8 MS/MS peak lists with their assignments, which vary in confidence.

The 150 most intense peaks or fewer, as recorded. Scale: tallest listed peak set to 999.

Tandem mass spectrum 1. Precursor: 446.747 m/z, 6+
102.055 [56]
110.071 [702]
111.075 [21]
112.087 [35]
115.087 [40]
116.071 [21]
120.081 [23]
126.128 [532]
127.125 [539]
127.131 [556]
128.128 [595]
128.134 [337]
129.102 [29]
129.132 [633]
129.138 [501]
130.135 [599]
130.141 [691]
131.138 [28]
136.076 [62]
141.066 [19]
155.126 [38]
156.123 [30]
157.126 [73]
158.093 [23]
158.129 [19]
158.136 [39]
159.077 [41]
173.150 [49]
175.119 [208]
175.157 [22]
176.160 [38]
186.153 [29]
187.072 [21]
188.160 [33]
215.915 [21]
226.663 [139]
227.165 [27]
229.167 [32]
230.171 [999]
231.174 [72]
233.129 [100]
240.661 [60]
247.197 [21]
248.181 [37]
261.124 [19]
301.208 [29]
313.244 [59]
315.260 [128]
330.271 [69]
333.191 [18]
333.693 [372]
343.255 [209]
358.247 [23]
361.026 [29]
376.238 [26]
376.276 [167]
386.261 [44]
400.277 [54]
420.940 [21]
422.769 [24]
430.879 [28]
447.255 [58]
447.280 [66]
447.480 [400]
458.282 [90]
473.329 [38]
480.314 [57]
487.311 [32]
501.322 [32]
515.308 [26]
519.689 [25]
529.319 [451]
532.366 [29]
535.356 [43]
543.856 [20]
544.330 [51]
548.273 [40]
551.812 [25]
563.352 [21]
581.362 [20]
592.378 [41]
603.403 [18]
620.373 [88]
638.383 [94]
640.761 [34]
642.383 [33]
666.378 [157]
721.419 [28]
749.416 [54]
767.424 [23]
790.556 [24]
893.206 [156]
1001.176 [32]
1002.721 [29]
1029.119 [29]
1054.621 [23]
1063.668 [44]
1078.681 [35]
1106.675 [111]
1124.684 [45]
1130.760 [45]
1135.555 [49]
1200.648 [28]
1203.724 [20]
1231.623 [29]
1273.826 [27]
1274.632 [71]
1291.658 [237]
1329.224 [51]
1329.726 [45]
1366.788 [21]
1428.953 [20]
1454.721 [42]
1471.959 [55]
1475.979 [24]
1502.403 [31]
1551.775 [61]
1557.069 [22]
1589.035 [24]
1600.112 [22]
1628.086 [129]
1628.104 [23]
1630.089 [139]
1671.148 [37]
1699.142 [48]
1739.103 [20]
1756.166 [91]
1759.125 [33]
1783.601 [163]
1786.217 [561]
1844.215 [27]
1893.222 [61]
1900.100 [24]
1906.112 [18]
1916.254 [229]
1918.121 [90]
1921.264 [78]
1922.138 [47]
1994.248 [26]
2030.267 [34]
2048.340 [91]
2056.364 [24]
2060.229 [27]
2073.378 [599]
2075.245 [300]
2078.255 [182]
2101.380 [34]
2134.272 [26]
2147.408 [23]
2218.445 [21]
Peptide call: (tmt)-IHTGEK(tmt)PYPC(cam)K(tmt)EC(cam)GRR - confident, 99%
Peak annotations:
102.06,imm(E)
110.07,imm(H)
111.08,imm(H) 13C
112.09,imm(R-17)
126.13,tag reporter
127.13,tag reporter
127.13,tag reporter
128.13,tag reporter
128.13,tag reporter
129.13,tag reporter
129.14,tag reporter
130.14,tag reporter
130.14,tag reporter
131.14,tag reporter
136.08,imm(Y)
158.09,y1-17
175.12,y1
230.17,intact tag
231.17,intact tag 13C
240.66,b2^2
315.26,a1
343.26,b1
480.31,b2
544.33,int(GEK(tmt))
548.27,y4
563.35,b3-18
581.36,b3
620.37,b4-18
638.38,b4
749.42,b5-18
767.42,b5
1106.68,b6-18
1124.68,b6
1203.72,b7-18
1274.63,y8-17
1291.66,y8
1366.79,b8-18
1454.72,y9
1551.78,y10

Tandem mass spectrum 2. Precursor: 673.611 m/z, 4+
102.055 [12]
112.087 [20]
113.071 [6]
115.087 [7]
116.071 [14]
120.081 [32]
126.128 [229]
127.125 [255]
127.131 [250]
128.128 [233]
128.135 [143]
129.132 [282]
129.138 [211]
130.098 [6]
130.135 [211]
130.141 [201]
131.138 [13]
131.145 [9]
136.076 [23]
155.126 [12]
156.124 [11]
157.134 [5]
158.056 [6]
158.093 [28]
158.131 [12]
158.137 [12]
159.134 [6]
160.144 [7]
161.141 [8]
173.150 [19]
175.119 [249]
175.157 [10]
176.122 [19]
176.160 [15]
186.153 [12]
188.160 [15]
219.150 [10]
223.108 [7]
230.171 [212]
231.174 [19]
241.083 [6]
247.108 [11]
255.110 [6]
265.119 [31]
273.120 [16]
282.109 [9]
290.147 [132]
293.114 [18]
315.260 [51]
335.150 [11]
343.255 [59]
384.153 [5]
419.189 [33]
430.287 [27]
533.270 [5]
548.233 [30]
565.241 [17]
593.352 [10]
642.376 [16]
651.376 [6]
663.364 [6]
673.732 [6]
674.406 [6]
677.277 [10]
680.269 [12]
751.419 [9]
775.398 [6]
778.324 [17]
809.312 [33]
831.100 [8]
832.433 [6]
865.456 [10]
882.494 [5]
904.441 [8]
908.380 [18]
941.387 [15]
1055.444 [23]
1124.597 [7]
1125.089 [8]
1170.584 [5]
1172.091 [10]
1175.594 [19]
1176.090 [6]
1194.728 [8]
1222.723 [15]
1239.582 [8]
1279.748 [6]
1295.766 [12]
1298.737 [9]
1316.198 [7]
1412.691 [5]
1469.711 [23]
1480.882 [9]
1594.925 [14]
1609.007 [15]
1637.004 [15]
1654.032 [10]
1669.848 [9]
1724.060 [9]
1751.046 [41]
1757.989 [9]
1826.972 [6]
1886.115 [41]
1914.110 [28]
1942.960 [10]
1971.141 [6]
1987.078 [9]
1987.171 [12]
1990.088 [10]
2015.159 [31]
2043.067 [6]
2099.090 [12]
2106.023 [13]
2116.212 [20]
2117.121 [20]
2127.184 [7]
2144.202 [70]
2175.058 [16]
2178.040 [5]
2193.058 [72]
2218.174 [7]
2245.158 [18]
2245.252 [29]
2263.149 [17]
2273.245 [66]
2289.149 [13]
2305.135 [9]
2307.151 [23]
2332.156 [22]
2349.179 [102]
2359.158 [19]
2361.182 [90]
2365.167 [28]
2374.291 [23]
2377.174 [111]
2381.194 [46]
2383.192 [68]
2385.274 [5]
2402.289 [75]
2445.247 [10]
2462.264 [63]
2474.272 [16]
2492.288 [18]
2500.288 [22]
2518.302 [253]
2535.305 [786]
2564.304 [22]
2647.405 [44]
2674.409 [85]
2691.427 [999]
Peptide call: (tmt)-ISYGTNK(tmt)GK(tmt)NYTEEEDR - confident, 99%
Peak annotations:
102.06,imm(E)
112.09,imm(R-17)
126.13,tag reporter
127.13,tag reporter
127.13,tag reporter
128.13,tag reporter
128.14,tag reporter
129.13,tag reporter
129.14,tag reporter
130.14,tag reporter
130.14,tag reporter
131.14,tag reporter
131.15,tag reporter
136.08,imm(Y)
158.09,y1-17
175.12,y1
176.12,y1 13C
230.17,intact tag
231.17,intact tag 13C
273.12,y2-17
290.15,y2
315.26,a1
343.26,b1
419.19,y3
430.29,b2
548.23,y4
593.35,b3
677.28,y5
751.42,b5
778.32,y6
865.46,b6
941.39,y7
1194.73,a7
1222.72,b7
1279.75,b8
1412.69,y9
1469.71,y10
1609.01,a9
1637.00,b9
1751.05,b10
1826.97,y11
1886.12,a11
1914.11,b11
1987.17,a12
2015.16,b12
2099.09,y14
2116.21,a13
2127.18,b13-17
2144.20,b13
2245.25,a14
2273.25,b14
2332.16,y16-17
2349.18,y16
2374.29,a15
2385.27,b15-17
2402.29,b15
2500.29,b16-17
2691.43,precursor

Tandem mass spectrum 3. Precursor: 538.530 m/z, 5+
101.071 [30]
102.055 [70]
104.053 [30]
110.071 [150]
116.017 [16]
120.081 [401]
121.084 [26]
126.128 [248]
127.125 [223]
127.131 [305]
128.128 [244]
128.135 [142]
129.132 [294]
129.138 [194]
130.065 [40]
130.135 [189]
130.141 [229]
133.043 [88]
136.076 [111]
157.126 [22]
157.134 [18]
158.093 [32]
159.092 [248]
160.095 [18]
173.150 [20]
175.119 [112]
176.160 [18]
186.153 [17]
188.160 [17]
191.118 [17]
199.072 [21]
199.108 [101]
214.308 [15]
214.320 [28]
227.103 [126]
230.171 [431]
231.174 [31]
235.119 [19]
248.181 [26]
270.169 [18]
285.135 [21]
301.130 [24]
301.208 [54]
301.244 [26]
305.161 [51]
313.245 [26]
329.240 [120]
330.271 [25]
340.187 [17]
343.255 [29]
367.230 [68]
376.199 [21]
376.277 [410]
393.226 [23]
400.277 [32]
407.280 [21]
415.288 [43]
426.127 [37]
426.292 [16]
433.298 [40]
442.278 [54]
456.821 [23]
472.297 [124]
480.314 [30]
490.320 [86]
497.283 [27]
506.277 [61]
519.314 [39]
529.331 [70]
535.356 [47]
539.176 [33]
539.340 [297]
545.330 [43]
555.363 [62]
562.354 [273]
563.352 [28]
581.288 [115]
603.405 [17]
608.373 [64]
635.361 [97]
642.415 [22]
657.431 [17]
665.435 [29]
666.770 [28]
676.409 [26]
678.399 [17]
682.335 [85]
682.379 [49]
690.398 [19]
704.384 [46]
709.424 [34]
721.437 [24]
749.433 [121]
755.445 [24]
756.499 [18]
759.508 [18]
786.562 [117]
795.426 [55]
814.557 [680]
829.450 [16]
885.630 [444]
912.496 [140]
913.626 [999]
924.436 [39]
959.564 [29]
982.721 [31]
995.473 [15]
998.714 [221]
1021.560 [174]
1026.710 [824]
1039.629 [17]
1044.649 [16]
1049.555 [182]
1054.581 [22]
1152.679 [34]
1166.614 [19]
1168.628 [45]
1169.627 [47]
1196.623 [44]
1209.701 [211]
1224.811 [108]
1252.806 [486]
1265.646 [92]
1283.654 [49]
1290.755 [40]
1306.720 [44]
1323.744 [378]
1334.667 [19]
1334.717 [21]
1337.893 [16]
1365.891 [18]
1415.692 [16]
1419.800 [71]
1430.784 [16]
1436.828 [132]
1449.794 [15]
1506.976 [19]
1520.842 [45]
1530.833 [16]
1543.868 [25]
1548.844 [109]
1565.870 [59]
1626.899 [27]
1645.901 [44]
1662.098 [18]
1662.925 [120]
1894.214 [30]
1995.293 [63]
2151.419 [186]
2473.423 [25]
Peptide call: (tmt)-AVGK(tmt)VIPELNGK(tmt)LTGMAFR - confident, 99%
Peak annotations:
102.06,imm(E)
104.05,imm(M)
120.08,imm(F)
121.08,imm(F) 13C
126.13,tag reporter
127.13,tag reporter
127.13,tag reporter
128.13,tag reporter
128.14,tag reporter
129.13,tag reporter
129.14,tag reporter
130.14,tag reporter
130.14,tag reporter
158.09,y1-17
175.12,y1
199.11,int(PE-28)
227.10,int(PE)
230.17,intact tag
231.17,intact tag 13C
301.21,b1
305.16,y2-17
340.19,int(IPE)
376.20,y3-17
393.23,y3
400.28,b2
415.29,int(GK(tmt))
529.33,int(NGK(tmt))
581.29,y5
642.42,int(LNGK(tmt))
682.34,y6
786.56,a4
795.43,y7
814.56,b4
885.63,a5
913.63,b5
998.71,a6
1026.71,b6
1152.68,y8
1209.70,y9
1224.81,a8
1252.81,b8
1306.72,y10-17
1323.74,y10
1337.89,a9
1365.89,b9
1419.80,y11-17
1436.83,y11
1548.84,y12-17
1565.87,y12
1645.90,y13-17
1662.93,y13
1894.21,b12

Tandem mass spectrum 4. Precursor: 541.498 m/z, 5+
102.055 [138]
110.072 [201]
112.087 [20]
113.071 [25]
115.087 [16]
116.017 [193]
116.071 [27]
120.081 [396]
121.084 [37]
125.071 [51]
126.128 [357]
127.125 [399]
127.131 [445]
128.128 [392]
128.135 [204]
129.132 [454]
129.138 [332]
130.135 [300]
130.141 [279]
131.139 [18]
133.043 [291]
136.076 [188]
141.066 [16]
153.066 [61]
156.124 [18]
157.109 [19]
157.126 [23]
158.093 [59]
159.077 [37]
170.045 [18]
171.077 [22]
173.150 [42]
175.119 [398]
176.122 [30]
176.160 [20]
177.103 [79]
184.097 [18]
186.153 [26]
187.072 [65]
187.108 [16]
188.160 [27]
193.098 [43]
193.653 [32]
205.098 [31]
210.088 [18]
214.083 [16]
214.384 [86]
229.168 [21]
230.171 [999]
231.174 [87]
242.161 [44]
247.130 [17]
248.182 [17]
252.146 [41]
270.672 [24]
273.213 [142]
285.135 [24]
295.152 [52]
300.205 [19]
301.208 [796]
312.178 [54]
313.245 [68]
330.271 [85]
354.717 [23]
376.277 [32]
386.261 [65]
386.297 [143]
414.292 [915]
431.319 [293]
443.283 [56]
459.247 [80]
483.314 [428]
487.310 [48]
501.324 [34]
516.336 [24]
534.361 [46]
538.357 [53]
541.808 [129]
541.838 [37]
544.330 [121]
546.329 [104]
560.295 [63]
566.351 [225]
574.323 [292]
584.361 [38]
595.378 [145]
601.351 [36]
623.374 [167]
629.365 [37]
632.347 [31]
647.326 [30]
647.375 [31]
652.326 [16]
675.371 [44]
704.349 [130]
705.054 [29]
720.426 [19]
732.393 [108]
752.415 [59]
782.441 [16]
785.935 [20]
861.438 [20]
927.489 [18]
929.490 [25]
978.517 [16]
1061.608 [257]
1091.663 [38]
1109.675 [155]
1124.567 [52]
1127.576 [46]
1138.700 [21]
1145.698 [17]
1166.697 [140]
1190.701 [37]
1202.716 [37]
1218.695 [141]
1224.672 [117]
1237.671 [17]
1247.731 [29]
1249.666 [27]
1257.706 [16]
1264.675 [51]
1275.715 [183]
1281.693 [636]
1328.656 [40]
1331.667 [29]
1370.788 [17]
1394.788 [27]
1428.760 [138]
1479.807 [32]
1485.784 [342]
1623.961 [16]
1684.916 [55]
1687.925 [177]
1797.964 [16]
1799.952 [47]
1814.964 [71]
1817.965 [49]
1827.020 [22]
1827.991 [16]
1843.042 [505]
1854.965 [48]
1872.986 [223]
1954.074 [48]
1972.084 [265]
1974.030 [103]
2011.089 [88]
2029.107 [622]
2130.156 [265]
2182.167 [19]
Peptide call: (tmt)-ALC(cam)TGEK(tmt)GFGYK(tmt)GSTFHR - confident, 99%
Peak annotations:
102.06,imm(E)
110.07,imm(H)
112.09,imm(R-17)
120.08,imm(F)
121.08,imm(F) 13C
126.13,tag reporter
127.13,tag reporter
127.13,tag reporter
128.13,tag reporter
128.14,tag reporter
129.13,tag reporter
129.14,tag reporter
130.14,tag reporter
130.14,tag reporter
131.14,tag reporter
133.04,imm(C(cam))
136.08,imm(Y)
141.07,int(TG-18)
157.11,y1-18
158.09,y1-17
159.08,int(TG)
175.12,y1
176.12,y1 13C
177.10,int(GF-28)
187.07,int(GE)
205.10,int(GF)
230.17,intact tag
231.17,intact tag 13C
273.21,a1
285.14,int(FH)
295.15,y2-17
301.21,b1
312.18,y2
386.30,a2
414.29,b2
459.25,y3
487.31,int(EK(tmt))
544.33,int(GEK(tmt))
546.33,a3
560.30,y4
574.32,b3
601.35,int(GEK(tmt)G)
632.35,y9-18^2
647.33,y5
647.38,a4
675.37,b4
704.35,y6
732.39,b5
861.44,b6
1061.61,y7
1190.70,a7
1218.70,b7
1224.67,y8
1257.71,b8-18
1264.68,y9-17
1275.72,b8
1281.69,y9
1428.76,y10
1479.81,b10
1485.78,y11
1843.04,y12
1954.07,y13-18
1972.08,y13
2011.09,y14-18
2029.11,y14
2130.16,y15

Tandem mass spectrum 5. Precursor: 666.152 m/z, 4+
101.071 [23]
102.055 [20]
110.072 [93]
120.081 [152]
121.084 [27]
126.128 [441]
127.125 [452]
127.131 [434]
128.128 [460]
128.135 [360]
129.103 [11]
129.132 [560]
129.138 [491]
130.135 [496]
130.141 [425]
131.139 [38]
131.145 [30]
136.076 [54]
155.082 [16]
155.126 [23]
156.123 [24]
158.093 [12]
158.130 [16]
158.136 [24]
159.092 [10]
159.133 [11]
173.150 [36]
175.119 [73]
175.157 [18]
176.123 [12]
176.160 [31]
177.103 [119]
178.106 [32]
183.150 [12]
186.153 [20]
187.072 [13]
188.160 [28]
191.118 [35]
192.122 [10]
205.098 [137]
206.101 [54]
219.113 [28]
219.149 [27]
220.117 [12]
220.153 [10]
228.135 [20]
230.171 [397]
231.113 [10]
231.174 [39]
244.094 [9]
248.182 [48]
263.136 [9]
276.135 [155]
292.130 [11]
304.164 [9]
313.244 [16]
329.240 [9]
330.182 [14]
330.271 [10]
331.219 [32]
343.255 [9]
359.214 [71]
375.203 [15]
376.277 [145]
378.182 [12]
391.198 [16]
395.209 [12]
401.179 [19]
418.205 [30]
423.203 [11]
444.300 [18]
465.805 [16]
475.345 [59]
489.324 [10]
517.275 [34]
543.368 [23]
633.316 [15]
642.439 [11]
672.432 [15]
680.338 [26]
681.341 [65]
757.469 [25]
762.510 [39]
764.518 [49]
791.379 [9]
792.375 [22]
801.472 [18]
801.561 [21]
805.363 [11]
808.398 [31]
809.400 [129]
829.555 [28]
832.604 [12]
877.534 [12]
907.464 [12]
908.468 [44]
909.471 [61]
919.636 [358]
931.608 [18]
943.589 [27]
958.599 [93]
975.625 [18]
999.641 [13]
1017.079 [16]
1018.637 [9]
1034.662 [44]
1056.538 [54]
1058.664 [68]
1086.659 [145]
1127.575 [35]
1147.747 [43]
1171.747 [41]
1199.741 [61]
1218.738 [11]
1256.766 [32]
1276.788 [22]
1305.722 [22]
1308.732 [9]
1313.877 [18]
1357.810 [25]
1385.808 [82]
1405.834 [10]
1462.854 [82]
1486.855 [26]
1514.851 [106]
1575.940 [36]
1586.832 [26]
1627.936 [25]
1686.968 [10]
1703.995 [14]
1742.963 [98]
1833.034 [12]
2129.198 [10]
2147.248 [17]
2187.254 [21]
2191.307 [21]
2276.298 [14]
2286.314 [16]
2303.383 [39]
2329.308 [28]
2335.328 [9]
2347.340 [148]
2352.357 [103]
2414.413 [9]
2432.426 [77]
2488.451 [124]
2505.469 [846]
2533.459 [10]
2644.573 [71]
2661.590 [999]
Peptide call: (tmt)-ELK(tmt)EQLGEEIDSK(tmt)VK(tmt) - confident, 99%
Peak annotations:
101.07,imm(Q)
102.06,imm(E)
126.13,tag reporter
127.13,tag reporter
127.13,tag reporter
128.13,tag reporter
128.14,tag reporter
129.13,tag reporter
129.14,tag reporter
130.14,tag reporter
130.14,tag reporter
131.14,tag reporter
131.15,tag reporter
230.17,intact tag
231.17,intact tag 13C
331.22,a1
359.21,b1
376.28,y1
444.30,a2
475.35,y2
801.56,a3
829.56,b3
832.60,y3
919.64,y4
958.60,b4
1034.66,y5
1058.66,a5
1086.66,b5
1147.75,y6
1171.75,a6
1199.74,b6
1256.77,b7
1276.79,y7
1357.81,a8
1385.81,b8
1405.83,y8
1462.85,y9
1486.86,a9
1514.85,b9
1575.94,y10
1627.94,b10
1686.97,y11-17
1704.00,y11
1742.96,b11
1833.03,y12
2187.25,b13
2286.31,b14
2303.38,y14
2661.59,precursor

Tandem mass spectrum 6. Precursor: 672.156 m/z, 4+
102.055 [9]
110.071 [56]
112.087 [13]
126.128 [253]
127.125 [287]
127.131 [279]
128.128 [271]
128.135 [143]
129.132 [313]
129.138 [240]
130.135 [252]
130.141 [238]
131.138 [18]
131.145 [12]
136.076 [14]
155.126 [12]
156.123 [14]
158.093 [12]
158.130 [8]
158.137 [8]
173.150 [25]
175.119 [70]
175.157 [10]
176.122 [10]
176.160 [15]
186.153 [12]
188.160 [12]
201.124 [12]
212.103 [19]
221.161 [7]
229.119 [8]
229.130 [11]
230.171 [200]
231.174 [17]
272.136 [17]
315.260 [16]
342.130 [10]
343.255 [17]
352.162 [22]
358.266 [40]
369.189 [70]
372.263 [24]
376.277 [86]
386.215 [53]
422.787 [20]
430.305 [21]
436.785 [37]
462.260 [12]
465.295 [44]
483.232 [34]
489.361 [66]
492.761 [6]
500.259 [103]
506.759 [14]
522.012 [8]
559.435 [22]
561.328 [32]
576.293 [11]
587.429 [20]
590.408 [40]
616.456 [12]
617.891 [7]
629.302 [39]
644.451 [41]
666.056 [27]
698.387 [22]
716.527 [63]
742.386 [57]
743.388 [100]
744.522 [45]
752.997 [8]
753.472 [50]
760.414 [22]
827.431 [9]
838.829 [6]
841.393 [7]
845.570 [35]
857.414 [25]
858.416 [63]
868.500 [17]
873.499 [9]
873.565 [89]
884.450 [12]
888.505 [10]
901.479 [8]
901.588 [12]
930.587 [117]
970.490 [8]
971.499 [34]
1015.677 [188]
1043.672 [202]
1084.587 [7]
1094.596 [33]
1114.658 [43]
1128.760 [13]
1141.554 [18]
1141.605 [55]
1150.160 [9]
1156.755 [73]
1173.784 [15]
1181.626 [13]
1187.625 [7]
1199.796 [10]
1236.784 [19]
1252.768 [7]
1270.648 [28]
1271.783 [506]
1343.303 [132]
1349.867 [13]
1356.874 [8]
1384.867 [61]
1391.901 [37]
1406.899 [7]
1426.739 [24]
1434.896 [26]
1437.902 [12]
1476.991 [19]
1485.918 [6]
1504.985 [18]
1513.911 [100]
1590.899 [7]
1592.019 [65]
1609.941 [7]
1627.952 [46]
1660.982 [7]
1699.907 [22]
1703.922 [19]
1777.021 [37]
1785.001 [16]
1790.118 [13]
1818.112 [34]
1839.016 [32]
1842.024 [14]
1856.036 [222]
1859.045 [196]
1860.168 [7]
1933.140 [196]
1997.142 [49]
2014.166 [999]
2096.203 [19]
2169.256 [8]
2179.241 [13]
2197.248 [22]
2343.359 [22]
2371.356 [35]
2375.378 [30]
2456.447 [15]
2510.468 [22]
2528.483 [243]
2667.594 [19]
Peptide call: (tmt)-LGGK(tmt)GYK(tmt)LSPEDYTLK(tmt) - fairly confident, 90%
Peak annotations:
102.06,imm(E)
126.13,tag reporter
127.13,tag reporter
127.13,tag reporter
128.13,tag reporter
128.14,tag reporter
129.13,tag reporter
129.14,tag reporter
130.14,tag reporter
130.14,tag reporter
131.14,tag reporter
131.15,tag reporter
136.08,imm(Y)
230.17,intact tag
231.17,intact tag 13C
315.26,a1
343.26,b1
358.27,y1-18
376.28,y1
489.36,y2
590.41,y3
753.00,b8^2
753.47,y4
868.50,y5
1094.60,y7
1181.63,y8
1343.30,precursor^2
1391.90,b7
1476.99,a8
1504.99,b8
1592.02,b9
1790.12,a11
1818.11,b11
1933.14,b12
2096.20,b13
2169.26,a14
2179.24,b14-18
2197.25,b14
2343.36,y15

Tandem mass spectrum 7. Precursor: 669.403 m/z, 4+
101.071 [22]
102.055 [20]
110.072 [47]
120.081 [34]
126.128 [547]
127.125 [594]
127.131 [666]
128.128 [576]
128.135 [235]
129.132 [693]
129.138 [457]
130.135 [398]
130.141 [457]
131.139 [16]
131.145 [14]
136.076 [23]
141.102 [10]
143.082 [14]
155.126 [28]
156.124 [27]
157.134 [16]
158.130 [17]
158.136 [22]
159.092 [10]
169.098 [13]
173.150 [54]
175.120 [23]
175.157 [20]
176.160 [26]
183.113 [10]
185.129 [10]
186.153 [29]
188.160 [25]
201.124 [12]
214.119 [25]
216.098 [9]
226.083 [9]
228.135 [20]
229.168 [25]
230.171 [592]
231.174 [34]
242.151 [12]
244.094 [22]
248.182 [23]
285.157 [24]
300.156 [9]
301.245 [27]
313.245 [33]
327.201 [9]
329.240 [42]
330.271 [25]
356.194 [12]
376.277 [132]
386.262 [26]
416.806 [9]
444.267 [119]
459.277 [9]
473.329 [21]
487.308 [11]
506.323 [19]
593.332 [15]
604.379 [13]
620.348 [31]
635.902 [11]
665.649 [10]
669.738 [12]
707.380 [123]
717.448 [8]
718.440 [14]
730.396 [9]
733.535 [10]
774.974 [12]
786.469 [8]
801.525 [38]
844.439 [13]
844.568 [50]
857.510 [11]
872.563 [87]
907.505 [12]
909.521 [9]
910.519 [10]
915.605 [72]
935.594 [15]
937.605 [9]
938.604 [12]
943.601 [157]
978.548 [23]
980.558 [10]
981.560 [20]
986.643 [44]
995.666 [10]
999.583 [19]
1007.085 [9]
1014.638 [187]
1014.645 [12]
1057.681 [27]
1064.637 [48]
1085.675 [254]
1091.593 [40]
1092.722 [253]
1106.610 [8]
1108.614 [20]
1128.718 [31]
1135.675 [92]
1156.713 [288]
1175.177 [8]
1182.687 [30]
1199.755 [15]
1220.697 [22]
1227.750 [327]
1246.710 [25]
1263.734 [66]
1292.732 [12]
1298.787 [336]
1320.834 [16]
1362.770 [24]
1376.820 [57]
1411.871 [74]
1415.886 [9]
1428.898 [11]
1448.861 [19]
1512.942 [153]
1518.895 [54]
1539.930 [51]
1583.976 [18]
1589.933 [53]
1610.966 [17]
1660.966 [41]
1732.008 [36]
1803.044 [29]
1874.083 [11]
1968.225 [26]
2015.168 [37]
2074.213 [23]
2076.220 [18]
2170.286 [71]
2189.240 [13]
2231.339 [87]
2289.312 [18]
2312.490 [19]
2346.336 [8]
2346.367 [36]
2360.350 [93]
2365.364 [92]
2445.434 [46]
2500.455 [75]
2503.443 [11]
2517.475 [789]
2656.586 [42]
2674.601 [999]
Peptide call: (tmt)-VDK(tmt)AAAAAAALQAK(tmt)SDEK(tmt) - confident, 99%
Peak annotations:
101.07,imm(Q)
102.06,imm(E)
126.13,tag reporter
127.13,tag reporter
127.13,tag reporter
128.13,tag reporter
128.14,tag reporter
129.13,tag reporter
129.14,tag reporter
130.14,tag reporter
130.14,tag reporter
131.14,tag reporter
131.15,tag reporter
214.12,int(AAA)
230.17,intact tag
231.17,intact tag 13C
285.16,int(AAAA)
301.25,a1
327.20,int(AAAL)
329.24,b1
376.28,y1
444.27,b2
487.31,y2-18
620.35,y3
707.38,y4
786.47,y11-18^2
801.53,b3
844.57,a4
872.56,b4
915.61,a5
943.60,b5
986.64,a6
1014.64,b6
1057.68,a7
1064.64,y5
1085.68,b7
1128.72,a8
1135.68,y6
1156.71,b8
1199.76,a9
1227.75,b9
1246.71,y7-17
1263.73,y7
1298.79,b10
1376.82,y8
1411.87,b11
1518.90,y10
1539.93,b12
1589.93,y11
1610.97,b13
1660.97,y12
1732.01,y13
1803.04,y14
1874.08,y15
1968.23,b14
2170.29,b16
2231.34,y16
2346.37,y17
2674.60,precursor

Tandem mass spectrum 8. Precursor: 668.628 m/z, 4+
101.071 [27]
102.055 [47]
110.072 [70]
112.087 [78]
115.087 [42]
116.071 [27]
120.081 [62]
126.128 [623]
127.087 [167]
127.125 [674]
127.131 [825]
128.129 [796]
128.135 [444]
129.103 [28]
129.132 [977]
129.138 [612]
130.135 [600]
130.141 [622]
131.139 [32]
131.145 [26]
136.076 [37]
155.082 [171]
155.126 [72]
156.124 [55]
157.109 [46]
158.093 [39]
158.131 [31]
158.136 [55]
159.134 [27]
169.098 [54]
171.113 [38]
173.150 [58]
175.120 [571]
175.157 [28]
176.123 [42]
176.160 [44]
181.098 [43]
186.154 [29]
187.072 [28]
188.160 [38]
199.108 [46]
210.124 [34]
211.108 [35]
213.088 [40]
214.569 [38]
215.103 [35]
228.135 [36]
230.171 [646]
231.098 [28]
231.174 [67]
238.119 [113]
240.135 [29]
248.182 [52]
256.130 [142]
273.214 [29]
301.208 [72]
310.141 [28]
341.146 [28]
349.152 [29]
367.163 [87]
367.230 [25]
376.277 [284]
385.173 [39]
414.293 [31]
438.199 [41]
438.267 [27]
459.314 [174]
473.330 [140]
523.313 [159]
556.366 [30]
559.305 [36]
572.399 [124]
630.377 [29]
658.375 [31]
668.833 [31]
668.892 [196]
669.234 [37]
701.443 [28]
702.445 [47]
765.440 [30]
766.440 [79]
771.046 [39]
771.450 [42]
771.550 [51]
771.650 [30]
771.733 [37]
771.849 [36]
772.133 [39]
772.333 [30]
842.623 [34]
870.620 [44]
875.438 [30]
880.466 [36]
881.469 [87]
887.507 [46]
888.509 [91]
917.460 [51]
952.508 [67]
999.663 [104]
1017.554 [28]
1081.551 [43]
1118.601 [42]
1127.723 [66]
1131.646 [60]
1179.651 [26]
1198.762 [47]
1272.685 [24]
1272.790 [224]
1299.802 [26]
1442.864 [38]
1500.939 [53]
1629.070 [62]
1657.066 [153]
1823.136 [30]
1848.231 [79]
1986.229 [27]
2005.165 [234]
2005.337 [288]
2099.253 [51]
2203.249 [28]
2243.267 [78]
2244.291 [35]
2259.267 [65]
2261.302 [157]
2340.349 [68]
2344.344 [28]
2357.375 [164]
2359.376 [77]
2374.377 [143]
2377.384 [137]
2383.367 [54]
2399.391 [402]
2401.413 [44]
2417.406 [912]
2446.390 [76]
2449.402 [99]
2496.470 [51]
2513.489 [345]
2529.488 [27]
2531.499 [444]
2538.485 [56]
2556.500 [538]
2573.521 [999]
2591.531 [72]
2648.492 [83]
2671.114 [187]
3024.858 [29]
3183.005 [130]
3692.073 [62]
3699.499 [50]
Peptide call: (tmt)-AIK(tmt)VEQATK(tmt)PSFES(ph)GRR - leaning, 75% or (tmt)-AIK(tmt)VEQATK(tmt)PS(ph)FESGRR - doubtful, 20%
Peak annotations for the leading candidate:
101.07,imm(Q)
102.06,imm(E)
112.09,imm(R-17)
120.08,imm(F)
126.13,tag reporter
127.13,tag reporter
127.13,tag reporter
128.13,tag reporter
128.14,tag reporter
129.13,tag reporter
129.14,tag reporter
130.14,tag reporter
130.14,tag reporter
131.14,tag reporter
131.15,tag reporter
157.11,y1-18
158.09,y1-17
175.12,y1
176.12,y1 13C
230.17,intact tag
231.17,intact tag 13C
273.21,a1
301.21,b1
414.29,b2
771.55,b3
842.62,a4
870.62,b4
917.46,y8-98
999.66,b5
1127.72,b6
1198.76,b7
1299.80,b8
1629.07,a9
1657.07,b9
1823.14,b11-18
2099.25,b13-18
2399.39,b16-98

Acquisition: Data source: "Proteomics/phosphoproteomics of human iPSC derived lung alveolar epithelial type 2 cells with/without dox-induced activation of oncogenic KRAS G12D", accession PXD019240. Derived from Homo sapiens. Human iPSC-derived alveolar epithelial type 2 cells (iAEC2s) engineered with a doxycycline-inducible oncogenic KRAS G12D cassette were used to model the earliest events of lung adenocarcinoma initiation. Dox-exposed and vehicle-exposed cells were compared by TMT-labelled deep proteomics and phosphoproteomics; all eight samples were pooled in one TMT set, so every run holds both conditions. Cleavage enzyme: trypsin. Tandem mass spectra were obtained on Q Exactive HF-X. The software merged each recognised isotope cluster into one peak at charge 1.